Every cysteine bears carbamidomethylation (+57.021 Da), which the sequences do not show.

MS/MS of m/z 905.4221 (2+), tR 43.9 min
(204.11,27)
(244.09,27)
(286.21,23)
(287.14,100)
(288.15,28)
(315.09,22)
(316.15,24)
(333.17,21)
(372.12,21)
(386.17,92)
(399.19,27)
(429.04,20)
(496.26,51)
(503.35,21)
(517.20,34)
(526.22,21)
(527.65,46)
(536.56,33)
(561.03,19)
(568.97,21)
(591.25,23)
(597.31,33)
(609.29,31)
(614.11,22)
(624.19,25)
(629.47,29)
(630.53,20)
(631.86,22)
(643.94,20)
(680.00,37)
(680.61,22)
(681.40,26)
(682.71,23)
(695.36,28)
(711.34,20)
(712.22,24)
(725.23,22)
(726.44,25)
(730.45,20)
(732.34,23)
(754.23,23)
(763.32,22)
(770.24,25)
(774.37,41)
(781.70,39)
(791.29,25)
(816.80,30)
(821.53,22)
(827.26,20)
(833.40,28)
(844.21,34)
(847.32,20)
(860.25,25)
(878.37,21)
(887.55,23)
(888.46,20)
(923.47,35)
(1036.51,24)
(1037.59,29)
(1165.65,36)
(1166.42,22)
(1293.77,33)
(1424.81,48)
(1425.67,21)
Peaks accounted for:
204.11 → y2
333.17 → y3
496.26 → y4
609.29 → y5
923.47 → y8
1036.51 → y9
1165.65 → y10
1293.77 → y11
1424.81 → y12
287.14 → b2
386.17 → b3
517.20 → b4
774.37 → b6
887.55 → b7
316.15 → y3-NH3
591.25 → y5-H2O
1425.67 → y12 isotope
Proposed sequence: [Carbamyl]-NEVMQEINEALYEGK [0.90]
Matched intensity: 36%
Backbone bonds with an ion: 10 of 14
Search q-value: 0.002
Measured neutral mass: 1808.830 Da
Residues the ladder does not order: N1-E2, N8-A10, G14-K15

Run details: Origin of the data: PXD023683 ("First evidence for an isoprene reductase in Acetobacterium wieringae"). Conditions of this sample: organism: enrichment culture (Acetobacterium wieringae and Comamonas sp.); material: cells; medium: H2/bicarbonate minimal medium; treatment: isoprene; time: 10 days. The proteins were cleaved with trypsin. The spectra come from Orbitrap Fusion Lumos, and fragmentation was by HCD. Fragments were measured at unit resolution, so match them within 0.5 m/z.